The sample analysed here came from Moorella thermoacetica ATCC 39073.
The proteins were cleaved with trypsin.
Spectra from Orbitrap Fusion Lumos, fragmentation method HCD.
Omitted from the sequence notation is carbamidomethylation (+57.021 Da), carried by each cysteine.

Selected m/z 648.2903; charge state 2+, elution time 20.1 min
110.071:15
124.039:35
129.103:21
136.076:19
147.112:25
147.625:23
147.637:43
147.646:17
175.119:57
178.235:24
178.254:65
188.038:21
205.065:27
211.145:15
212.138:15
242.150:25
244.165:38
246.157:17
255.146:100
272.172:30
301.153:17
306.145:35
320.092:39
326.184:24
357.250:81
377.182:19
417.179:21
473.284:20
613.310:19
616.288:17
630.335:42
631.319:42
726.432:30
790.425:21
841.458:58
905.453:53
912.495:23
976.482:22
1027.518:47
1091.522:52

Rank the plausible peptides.
- GM(ox)DADAM(ox)VQVAR (99%)

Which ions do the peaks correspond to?
y1+ 175.119
b2+ 205.065
y2+ 246.157
b3+ 320.092
y4+ 473.284
precursor-CH4SO++ 616.288
y7-CH4SO+ 726.432
y7+ 790.425
y8-CH4SO+ 841.458
y8+ 905.453
y9-CH4SO+ 912.495
y9+ 976.482
y10-CH4SO+ 1027.518
y10+ 1091.522